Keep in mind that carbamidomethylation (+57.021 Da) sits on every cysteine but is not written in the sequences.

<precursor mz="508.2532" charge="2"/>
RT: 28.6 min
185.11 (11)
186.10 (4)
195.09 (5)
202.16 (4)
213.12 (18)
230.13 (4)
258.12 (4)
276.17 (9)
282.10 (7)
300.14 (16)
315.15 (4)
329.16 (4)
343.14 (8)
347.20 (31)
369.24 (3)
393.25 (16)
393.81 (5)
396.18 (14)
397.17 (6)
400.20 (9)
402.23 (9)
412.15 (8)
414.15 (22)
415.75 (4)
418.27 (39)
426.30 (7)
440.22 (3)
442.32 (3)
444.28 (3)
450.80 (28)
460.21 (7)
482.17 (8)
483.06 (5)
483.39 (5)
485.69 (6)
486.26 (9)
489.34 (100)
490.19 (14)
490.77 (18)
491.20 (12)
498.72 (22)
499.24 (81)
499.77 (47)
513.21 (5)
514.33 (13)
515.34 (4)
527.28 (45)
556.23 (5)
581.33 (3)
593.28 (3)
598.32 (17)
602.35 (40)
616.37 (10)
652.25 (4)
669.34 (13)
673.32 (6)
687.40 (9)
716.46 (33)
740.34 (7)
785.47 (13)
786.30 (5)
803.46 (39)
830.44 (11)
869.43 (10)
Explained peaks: 185.11 (a2); 195.09 (b2-H2O); 213.12 (b2); 258.12 (y2-H2O); 276.17 (y2); 282.10 (b3-H2O); 300.14 (b3); 329.16 (y3-H2O); 347.20 (y3); 393.25 (y8-H2O^2+); 396.18 (b4-H2O); 400.20 (y4-H2O); 402.23 (y8^2+); 414.15 (b4); 418.27 (y4); 450.80 (y9^2+); 489.34 (y5); 490.19 (y5 M+1); 499.24 (precursor-H2O^2+); 527.28 (b5); 581.33 (b6-NH3); 598.32 (b6); 602.35 (y6); 652.25 (b7-NH3); 669.34 (b7); 716.46 (y7); 740.34 (b8); 785.47 (y8-H2O); 786.30 (y8-H2O M+1); 803.46 (y8); 869.43 (b9)
Assignment: DPSNIAAAEK
Confidence: 0.99
Theoretical neutral mass: 1014.4982 Da | Precursor mass error: -6.2 ppm | Matched intensity: 71% | Bonds covered: 9 of 9 | Measured neutral mass: 1014.492 Da

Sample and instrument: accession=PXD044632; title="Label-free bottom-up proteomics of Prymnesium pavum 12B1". Sample organism: Prymnesium parvum. Sample conditions: strain: 12B1; material: lyophilized cell pellet; extract: tryptic peptides (urea/SDS lysate). Digestion protease: trypsin. Note that the data were acquired on Orbitrap Fusion with CID fragmentation. Fragment tolerance: 0.5 m/z.